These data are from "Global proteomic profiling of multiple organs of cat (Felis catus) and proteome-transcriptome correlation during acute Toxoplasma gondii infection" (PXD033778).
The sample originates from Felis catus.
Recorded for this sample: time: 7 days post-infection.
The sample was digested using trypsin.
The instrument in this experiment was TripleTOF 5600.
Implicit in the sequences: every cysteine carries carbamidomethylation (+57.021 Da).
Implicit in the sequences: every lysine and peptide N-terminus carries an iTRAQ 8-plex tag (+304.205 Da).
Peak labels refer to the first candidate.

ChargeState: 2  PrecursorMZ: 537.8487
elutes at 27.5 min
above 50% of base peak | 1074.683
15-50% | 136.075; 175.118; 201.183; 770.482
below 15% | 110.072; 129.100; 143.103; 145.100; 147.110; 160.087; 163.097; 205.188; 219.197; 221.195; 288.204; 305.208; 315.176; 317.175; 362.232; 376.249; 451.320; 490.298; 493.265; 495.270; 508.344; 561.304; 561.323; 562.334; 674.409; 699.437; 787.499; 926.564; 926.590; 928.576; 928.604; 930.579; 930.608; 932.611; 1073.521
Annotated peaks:
- y1 +R, 175.118
- y2 +I, 288.204
- y6, 699.437
- b1 +A, 376.249
- b2 +N, 490.298
- b3 +A, 561.323
- b4 +L, 674.409
- b5 +L, 787.499
- b5-NH3, 770.482
- prec, 1074.683
ID: ANALLIR
ID confidence: confident
Modifications: only the fixed ones
Molecular formula: C41[13C]7H87N14[15N]O12
Share of listed intensity explained: 50%
Source protein: Guanine nucleotide-binding protein subunit alpha (GNA11, A0ABI8ARC0)
Residues: 108-114
Species: Felis catus
Neutral mass: 1073.683 Da
Order not fixed by the main ion series: none